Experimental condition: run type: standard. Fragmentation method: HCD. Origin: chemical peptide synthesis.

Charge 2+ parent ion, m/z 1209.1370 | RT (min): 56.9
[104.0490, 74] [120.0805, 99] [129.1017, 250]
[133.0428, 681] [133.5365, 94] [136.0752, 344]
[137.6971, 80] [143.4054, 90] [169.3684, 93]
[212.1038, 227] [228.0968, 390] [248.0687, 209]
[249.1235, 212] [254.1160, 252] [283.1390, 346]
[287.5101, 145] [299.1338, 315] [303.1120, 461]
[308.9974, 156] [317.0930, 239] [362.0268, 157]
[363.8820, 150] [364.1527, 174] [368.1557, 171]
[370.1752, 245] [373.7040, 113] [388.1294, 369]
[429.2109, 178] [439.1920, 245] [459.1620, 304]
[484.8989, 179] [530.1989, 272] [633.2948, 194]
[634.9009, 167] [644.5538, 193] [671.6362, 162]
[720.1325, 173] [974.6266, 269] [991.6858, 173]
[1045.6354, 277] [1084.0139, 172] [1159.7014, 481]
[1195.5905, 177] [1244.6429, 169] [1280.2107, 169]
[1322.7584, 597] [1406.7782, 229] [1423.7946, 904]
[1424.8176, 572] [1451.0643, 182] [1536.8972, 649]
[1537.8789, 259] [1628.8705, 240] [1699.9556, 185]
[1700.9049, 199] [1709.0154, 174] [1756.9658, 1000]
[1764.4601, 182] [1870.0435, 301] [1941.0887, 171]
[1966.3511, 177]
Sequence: AAC(cam)SSALGYLTYNANAFRILLK
Match probability: 99%
Theoretical neutral mass: 2416.2573 Da | Precursor mass error: +0.9 ppm | Explained intensity: 48% | Backbone bonds with an ion: 11 of 21
Annotated peaks: imm F (120.0805); y1-H2O (129.1017); imm C(cam) (133.0428); imm Y (136.0752); internal C(cam)S (248.0687); b3 (303.1120); b5-H2O (459.1620); b6-H2O (530.1989); y8 (974.6266); y9 (1045.6354); y10 (1159.7014); y11 (1322.7584); y12-NH3 (1406.7782); y12 (1423.7946); y13 (1536.8972); y14 (1699.9556); y15 (1756.9658); y16 (1870.0435); y17 (1941.0887)